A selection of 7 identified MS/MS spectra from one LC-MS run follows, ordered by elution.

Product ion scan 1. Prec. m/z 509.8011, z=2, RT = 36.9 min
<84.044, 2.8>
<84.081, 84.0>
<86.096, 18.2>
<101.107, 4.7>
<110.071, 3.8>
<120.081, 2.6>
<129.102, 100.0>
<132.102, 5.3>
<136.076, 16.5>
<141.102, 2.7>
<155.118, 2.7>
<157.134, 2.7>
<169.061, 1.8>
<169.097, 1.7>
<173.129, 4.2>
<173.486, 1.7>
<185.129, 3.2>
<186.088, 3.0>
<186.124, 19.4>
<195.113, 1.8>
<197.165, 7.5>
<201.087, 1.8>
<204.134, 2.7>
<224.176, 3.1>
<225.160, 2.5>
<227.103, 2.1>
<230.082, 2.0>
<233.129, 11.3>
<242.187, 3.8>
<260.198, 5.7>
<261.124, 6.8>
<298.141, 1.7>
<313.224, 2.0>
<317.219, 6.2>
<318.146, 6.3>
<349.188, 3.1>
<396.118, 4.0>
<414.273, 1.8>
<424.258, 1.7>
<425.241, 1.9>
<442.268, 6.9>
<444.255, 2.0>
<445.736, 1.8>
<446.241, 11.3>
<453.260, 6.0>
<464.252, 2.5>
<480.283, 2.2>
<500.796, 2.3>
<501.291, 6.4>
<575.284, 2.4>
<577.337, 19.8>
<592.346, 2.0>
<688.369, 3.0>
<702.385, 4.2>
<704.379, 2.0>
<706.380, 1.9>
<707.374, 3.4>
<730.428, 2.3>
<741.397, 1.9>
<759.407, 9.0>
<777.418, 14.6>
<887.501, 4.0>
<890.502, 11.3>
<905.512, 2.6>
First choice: KLAEPYGKI
How sure: 99%
Calculated mass: 1017.5859 Da
Bonds covered: 8 of 8
Residues the ladder does not order: none
Peak assignments: {"y1+": 132.102, "y2+": 260.198, "y3+": 317.219, "y4+": 480.283, "y5+": 577.337, "y6+": 706.380, "y7+": 777.418, "y8+": 890.502, "b2+": 242.187, "b3+": 313.224, "b4+": 442.268, "b6+": 702.385, "b7+": 759.407, "b8+": 887.501, "b8++": 444.255, "y6-H2O+": 688.369, "b2-H2O+": 224.176, "b2-NH3+": 225.160, "b4-H2O+": 424.258, "b4-NH3+": 425.241, "b7-H2O+": 741.397, "a1+": 101.107, "a4+": 414.273, "parent-H2O++": 500.796, "parent-NH3++": 501.291, "int. AEP": 298.141, "int. PYG": 318.146, "int. YGK": 349.188, "int. PYGK": 446.241, "imm(E-H2O)": 84.044, "imm(K-NH3)": 84.081, "imm(L/I)": 86.096, "imm(Y)": 136.076}

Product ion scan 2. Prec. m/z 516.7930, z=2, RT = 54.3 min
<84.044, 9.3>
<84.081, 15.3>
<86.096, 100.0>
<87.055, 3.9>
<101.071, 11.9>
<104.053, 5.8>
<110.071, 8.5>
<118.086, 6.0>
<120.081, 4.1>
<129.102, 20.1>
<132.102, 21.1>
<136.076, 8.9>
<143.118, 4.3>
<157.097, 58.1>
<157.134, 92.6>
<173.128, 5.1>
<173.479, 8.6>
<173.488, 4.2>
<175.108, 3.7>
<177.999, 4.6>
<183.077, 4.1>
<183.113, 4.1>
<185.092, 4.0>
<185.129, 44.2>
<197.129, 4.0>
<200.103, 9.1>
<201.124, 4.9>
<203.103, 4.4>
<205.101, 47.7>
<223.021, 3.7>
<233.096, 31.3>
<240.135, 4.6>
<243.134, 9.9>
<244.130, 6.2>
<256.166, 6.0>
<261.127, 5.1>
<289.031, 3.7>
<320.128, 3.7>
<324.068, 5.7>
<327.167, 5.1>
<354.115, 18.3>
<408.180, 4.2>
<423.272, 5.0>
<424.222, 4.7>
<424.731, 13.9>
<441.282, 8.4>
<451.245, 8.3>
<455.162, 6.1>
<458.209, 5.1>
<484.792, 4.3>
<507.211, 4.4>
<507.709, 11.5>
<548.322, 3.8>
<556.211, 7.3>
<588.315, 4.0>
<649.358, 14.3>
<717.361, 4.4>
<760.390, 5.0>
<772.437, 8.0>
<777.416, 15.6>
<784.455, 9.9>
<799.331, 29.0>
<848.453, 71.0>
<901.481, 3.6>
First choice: AIAQKLM(+15.99)EL
How sure: 99%
Calculated mass: 1031.5685 Da
Bonds covered: 6 of 8
Residues the ladder does not order: A1-I2, K5-L6
Peak assignments: {"y1+": 132.102, "y3+": 408.180, "y5+": 649.358, "y6+": 777.416, "y7+": 848.453, "y7++": 424.731, "b2+": 185.129, "b3+": 256.166, "b7+": 772.437, "b8+": 901.481, "b8++": 451.245, "y2-H2O+": 243.134, "y6-NH3+": 760.390, "y7-CH4SO+": 784.455, "a2+": 157.134, "parent-CH4SO++": 484.792, "int. AQ": 200.103, "int. LM(+15.99)": 261.127, "int. IAQK": 441.282, "imm(E-H2O)": 84.044, "imm(K-NH3)": 84.081, "imm(L/I)": 86.096, "imm(Q)": 101.071, "imm(M)": 104.053}

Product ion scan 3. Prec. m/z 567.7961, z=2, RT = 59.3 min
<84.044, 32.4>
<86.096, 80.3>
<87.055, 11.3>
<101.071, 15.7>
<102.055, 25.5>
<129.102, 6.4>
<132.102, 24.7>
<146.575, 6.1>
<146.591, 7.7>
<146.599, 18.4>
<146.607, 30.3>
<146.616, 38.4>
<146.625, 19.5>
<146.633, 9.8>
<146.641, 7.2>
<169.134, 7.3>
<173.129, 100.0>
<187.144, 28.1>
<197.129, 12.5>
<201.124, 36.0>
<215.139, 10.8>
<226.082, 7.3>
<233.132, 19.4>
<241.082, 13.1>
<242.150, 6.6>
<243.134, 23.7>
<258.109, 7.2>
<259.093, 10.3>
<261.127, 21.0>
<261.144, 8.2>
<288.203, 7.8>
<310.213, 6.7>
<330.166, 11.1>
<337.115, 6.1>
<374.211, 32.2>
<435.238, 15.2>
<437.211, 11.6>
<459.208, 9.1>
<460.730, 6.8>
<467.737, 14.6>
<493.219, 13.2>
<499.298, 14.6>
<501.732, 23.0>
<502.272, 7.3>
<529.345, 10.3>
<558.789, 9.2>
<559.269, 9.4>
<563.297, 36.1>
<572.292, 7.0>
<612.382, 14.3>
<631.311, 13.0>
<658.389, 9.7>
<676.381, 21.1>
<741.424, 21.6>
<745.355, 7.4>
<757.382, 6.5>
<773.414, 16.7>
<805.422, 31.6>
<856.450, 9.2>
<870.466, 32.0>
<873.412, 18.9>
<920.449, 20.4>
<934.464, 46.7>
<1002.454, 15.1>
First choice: SLEELQM(+15.99)RL
How sure: 99%
Calculated mass: 1133.5751 Da
Bonds covered: 7 of 8
Residues the ladder does not order: S1-L2
Peak assignments: {"y1+": 132.102, "y2+": 288.203, "y3+": 435.238, "y4+": 563.297, "y5+": 676.381, "y6+": 805.422, "y7+": 934.464, "y7++": 467.737, "b2+": 201.124, "b3+": 330.166, "b4+": 459.208, "b5+": 572.292, "y4-CH4SO+": 499.298, "y5-CH4SO+": 612.382, "y6-CH4SO+": 741.424, "y7-CH4SO+": 870.466, "a2+": 173.129, "parent-H2O++": 558.789, "imm(E-H2O)": 84.044, "imm(L/I)": 86.096, "imm(Q)": 101.071, "imm(E)": 102.055}
Probable second peptide in the scan: M(+15.99)LIQENQEL [z=2] - b2+ 261.127, y2+ 261.144, b3+ 374.211, b4+ 502.272, b5+ 631.311, b6+ 745.355, b7+ 873.412, b8+ 1002.454

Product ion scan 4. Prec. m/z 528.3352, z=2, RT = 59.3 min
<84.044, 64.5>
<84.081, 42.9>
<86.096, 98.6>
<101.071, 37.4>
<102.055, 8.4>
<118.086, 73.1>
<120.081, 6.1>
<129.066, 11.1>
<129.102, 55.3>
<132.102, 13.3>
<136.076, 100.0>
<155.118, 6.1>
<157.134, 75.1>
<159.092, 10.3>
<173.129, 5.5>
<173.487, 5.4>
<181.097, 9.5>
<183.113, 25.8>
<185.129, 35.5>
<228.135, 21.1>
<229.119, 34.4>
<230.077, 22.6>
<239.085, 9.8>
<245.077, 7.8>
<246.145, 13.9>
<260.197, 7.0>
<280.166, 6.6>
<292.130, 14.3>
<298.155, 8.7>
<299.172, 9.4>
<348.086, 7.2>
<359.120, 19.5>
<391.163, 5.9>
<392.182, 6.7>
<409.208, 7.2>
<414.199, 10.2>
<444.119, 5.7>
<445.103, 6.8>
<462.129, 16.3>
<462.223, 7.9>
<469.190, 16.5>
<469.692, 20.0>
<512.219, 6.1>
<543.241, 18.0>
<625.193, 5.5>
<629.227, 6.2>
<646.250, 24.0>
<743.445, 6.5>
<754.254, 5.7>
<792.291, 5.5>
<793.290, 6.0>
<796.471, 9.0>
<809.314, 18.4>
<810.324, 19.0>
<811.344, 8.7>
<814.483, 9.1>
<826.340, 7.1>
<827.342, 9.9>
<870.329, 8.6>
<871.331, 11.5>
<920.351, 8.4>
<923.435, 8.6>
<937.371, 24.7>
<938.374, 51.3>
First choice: KIAPTVWKL
How sure: 90%
Calculated mass: 1054.6539 Da
Bonds covered: 4 of 8
Residues the ladder does not order: K1-I2, P4-W7
Peak assignments: {"y1+": 132.102, "y2+": 260.197, "y6+": 743.445, "y7+": 814.483, "b7+": 796.471, "imm(K-NH3)": 84.081, "imm(L/I)": 86.096, "imm(W)": 159.092}
Probable second peptide in the scan: AINDECYQV [z=2] - y1+ 118.086, b2+ 185.129, y2+ 246.145, b3+ 299.172, y3+ 409.208, b4+ 414.199, y4+ 512.219, b5+ 543.241, b6+ 646.250, b7+ 809.314, y7+ 870.329, b8+ 937.371

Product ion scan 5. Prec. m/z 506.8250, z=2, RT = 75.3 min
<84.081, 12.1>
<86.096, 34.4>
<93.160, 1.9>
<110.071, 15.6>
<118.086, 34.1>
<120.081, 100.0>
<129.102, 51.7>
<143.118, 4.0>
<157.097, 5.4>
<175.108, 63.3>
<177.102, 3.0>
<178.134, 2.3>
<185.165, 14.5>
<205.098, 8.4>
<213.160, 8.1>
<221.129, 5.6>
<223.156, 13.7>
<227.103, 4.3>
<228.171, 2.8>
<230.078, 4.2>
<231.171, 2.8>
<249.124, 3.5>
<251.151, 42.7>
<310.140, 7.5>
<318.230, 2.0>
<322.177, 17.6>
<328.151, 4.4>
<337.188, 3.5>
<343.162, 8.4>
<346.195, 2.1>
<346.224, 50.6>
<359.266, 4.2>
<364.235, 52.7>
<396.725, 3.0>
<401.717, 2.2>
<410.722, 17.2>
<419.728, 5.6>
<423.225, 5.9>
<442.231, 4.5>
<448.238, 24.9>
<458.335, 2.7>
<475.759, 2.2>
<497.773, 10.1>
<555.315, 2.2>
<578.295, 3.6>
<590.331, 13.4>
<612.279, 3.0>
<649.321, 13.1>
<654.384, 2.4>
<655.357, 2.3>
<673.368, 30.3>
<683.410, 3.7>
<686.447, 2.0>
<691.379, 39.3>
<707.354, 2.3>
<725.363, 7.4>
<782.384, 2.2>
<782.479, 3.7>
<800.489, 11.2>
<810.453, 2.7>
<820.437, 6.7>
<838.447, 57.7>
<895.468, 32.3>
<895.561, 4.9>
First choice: VLNDIVKIV
How sure: 90%
Calculated mass: 1011.6328 Da
Bonds covered: 7 of 8
Residues the ladder does not order: V1-L2
Peak assignments: {"y1+": 118.086, "y2+": 231.171, "y3+": 359.266, "y4+": 458.335, "y6+": 686.447, "y7+": 800.489, "b2+": 213.160, "b4+": 442.231, "b5+": 555.315, "b6+": 654.384, "b7+": 782.479, "b8+": 895.561, "a2+": 185.165, "imm(K-NH3)": 84.081, "imm(L/I)": 86.096}
Probable second peptide in the scan: HLIPETFGV [z=2] - y2+ 175.108, b2+ 251.151, y3+ 322.177, b3+ 364.235, y4+ 423.225, b5+ 590.331, y6+ 649.321, b6+ 691.379, b7+ 838.447, b8+ 895.468

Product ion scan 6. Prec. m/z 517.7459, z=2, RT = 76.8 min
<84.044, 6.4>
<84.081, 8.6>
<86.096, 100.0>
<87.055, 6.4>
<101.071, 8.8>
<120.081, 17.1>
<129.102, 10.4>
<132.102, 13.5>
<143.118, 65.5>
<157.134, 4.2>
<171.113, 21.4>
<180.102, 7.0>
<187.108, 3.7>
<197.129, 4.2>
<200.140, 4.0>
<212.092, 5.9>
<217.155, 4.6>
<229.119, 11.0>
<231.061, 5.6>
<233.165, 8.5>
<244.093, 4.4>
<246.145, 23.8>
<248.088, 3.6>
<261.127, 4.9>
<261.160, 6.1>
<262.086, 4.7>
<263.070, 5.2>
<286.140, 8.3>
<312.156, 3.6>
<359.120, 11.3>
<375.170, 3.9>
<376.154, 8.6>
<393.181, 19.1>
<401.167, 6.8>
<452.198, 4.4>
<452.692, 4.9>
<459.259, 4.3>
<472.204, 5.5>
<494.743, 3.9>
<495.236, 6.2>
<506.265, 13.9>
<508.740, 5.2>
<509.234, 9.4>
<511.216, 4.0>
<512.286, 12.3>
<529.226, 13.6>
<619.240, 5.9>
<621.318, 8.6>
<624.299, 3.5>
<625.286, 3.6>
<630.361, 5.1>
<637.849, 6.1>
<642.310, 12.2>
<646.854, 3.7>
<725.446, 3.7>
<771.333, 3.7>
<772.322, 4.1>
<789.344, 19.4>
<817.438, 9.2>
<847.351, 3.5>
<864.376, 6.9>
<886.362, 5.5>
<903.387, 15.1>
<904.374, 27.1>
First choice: GLDDQLM(+15.99)NL
How sure: 99%
Calculated mass: 1033.4750 Da
Bonds covered: 7 of 8
Residues the ladder does not order: G1-L2
Peak assignments: {"y1+": 132.102, "y2+": 246.145, "y3+": 393.181, "y4+": 506.265, "y7+": 864.376, "b2+": 171.113, "b3+": 286.140, "b4+": 401.167, "b5+": 529.226, "b6+": 642.310, "b7+": 789.344, "b8+": 903.387, "y2-NH3+": 229.119, "y3-H2O+": 375.170, "y3-NH3+": 376.154, "y7-NH3+": 847.351, "b5-H2O+": 511.216, "b6-H2O+": 624.299, "b6-NH3+": 625.286, "b7-H2O+": 771.333, "b7-NH3+": 772.322, "b8-NH3+": 886.362, "a2+": 143.118, "parent-H2O++": 508.740, "parent-NH3++": 509.234, "int. DD": 231.061, "int. DQ": 244.093, "int. LM(+15.99)": 261.127, "int. M(+15.99)N": 262.086, "int. DDQ": 359.120, "int. LDDQ": 472.204, "imm(Q-NH3)": 84.044, "imm(L/I)": 86.096, "imm(N)": 87.055, "imm(Q)": 101.071}

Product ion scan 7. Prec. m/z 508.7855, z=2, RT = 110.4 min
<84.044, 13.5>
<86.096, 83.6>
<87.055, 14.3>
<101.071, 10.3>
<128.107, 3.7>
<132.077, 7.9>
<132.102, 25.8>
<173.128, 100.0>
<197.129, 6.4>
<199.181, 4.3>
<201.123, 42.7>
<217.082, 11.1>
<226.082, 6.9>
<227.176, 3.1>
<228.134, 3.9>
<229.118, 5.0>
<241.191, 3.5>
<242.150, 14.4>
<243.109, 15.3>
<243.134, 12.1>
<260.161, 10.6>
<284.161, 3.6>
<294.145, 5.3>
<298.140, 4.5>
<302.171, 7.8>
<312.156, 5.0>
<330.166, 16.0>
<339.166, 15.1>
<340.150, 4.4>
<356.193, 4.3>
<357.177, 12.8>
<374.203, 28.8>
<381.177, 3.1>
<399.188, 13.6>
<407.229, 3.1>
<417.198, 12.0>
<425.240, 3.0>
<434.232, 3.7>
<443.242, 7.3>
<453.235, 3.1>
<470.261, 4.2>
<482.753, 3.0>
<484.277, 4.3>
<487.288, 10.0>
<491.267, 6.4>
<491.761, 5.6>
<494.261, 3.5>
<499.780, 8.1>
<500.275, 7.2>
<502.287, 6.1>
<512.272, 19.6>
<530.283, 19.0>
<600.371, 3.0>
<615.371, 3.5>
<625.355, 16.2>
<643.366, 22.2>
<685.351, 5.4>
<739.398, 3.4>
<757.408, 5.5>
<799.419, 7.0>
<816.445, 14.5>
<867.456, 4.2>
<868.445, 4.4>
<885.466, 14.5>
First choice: SLTDLLNQL
How sure: 95%
Calculated mass: 1015.5550 Da
Bonds covered: 7 of 8
Residues the ladder does not order: S1-L2
Peak assignments: {"y1+": 132.102, "y2+": 260.161, "y3+": 374.203, "y4+": 487.288, "y5+": 600.371, "y7+": 816.445, "b2+": 201.123, "b3+": 302.171, "b4+": 417.198, "b5+": 530.283, "b6+": 643.366, "b7+": 757.408, "b8+": 885.466, "y2-H2O+": 242.150, "y2-NH3+": 243.134, "y3-H2O+": 356.193, "y3-NH3+": 357.177, "y4-NH3+": 470.261, "y7-NH3+": 799.419, "b3-H2O+": 284.161, "b4-H2O+": 399.188, "b5-H2O+": 512.272, "b6-H2O+": 625.355, "b7-H2O+": 739.398, "b8-H2O+": 867.456, "b8-NH3+": 868.445, "a2+": 173.128, "a5+": 502.287, "a6+": 615.371, "parent-H2O++": 499.780, "parent-NH3++": 500.275, "int. LL-CO": 199.181, "int. TD": 217.082, "int. LL": 227.176, "int. LN": 228.134, "int. DL": 229.118, "int. NQ": 243.109, "int. LTD-H2O": 312.156, "int. LTD": 330.166, "imm(Q-NH3)": 84.044, "imm(L/I)": 86.096, "imm(N)": 87.055, "imm(Q)": 101.071}

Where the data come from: Sample species: Homo sapiens. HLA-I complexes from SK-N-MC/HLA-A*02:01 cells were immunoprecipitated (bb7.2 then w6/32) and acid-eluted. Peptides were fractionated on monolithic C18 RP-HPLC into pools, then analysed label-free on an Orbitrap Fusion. Experimental condition: run type: fraction series; strain: SK-N-MC expressing HLA-A*02:01; material: cells; health: Ewing sarcoma; treatment: interferon gamma; dose: 100 IU/mL; time: 24 h; extract: HLA class I peptides (bb7.2 immunoprecipitation); fraction: 5. Was there a digestion step? No, the peptides were measured without protease treatment. Precursors were fragmented using HCD; instrument: Orbitrap Fusion.